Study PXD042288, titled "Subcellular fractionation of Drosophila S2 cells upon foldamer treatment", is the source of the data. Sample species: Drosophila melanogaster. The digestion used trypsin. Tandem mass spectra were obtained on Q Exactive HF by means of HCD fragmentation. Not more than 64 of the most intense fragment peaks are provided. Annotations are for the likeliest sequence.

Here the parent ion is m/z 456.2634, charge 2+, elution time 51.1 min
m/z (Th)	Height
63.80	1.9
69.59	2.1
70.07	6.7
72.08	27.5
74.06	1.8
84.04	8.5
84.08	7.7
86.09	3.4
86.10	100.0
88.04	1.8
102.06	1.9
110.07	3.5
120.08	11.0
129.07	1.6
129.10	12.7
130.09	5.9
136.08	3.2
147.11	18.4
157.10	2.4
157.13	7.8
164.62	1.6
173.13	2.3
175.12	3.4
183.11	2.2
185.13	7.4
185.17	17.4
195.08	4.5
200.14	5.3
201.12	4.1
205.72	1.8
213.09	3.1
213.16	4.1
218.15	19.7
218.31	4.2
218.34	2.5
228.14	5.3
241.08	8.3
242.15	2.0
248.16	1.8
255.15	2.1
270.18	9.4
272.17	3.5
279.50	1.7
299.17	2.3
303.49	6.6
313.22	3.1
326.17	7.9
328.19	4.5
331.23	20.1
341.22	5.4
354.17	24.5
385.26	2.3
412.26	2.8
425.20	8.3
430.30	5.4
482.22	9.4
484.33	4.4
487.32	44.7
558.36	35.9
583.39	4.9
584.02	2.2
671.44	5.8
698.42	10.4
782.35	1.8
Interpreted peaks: imm V (72.08), a1 (84.04), imm K-NH3 (84.08), imm L/I (86.10), imm E (102.06), internal AG (129.07), y1-H2O (129.10), y1-NH3 (130.09), y1 (147.11), internal GV (157.10), internal LA-CO (157.13), internal LA (185.13), internal VL-CO (185.17), y2-H2O (200.14), y2-NH3 (201.12), a2 (213.09), internal VL (213.16), y2 (218.15), internal AGV (228.14), b2 (241.08), internal LAG (242.15), internal GVL (270.18), y3-H2O (313.22), a3 (326.17), y3 (331.23), internal LAGV (341.22), b3 (354.17), b4 (425.20), y4 (430.30), b5 (482.22), y5 (487.32), y6 (558.36), y7 (671.44)
Assignment: (pyro)-QELAGVLAK
Conf.: confident
Modified residues: cyclisation to pyroglutamate on the N-terminus | Molecular formula: C41H70N10O13 | Mass error: -0.1 ppm | Cleavages seen: 7 of 8 | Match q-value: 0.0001 | From protein: Glycine--tRNA ligase (GlyRS, Q9VUK8) | Organism: Drosophila melanogaster | Stretches of unproven order: Q1-E2